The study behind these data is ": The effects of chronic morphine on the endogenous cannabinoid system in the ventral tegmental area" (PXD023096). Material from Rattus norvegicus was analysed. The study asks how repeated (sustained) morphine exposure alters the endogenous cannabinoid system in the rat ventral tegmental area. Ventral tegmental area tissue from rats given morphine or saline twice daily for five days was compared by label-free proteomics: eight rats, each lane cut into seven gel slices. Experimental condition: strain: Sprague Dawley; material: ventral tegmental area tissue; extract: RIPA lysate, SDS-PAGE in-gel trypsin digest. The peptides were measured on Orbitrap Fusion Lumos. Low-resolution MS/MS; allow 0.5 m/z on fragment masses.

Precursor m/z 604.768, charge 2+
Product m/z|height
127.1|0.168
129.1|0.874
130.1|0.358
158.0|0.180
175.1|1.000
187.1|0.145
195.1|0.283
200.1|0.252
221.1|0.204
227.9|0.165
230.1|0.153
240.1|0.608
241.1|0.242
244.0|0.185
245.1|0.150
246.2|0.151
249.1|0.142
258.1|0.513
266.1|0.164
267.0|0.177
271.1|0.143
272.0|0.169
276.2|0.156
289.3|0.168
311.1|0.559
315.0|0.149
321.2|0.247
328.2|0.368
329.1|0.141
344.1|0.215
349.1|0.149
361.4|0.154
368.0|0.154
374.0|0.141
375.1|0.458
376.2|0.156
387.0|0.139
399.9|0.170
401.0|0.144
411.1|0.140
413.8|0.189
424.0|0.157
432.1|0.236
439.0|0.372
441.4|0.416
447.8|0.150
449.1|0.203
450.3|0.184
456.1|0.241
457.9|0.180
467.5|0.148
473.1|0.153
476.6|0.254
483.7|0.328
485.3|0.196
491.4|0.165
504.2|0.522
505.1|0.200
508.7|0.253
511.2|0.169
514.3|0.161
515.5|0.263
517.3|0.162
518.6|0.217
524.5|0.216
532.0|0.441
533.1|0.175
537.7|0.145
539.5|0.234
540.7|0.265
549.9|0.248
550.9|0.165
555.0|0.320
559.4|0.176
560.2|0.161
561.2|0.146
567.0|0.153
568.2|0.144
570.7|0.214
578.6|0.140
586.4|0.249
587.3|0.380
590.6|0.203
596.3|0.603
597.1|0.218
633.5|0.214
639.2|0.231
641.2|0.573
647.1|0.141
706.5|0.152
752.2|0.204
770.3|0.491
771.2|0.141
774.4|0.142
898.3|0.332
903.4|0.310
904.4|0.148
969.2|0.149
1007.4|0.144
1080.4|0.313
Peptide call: [Ammonia-loss]-QQAQEHEAER (0.99)
Modifications: ammonia loss on the N-terminus | Molecular formula: C48H73N17O20 | Calculated mass: 1207.5218 Da | Matched intensity: 23% | Bonds covered: 7 of 9 | Organism: Rattus norvegicus | Observed mass: 1207.521 Da
Peak assignments: 175.1 -> y1 | 240.1 -> b2 | 641.2 -> y5 | 311.1 -> b3 | 504.2 -> y4 | 770.3 -> y6 | 375.1 -> y3 | 898.3 -> y7 | 321.2 -> y5++ | 752.2 -> y6-H2O | 505.1 -> y4 13C | 485.3 -> y8++ | 376.2 -> y3 13C | 771.2 -> y6 13C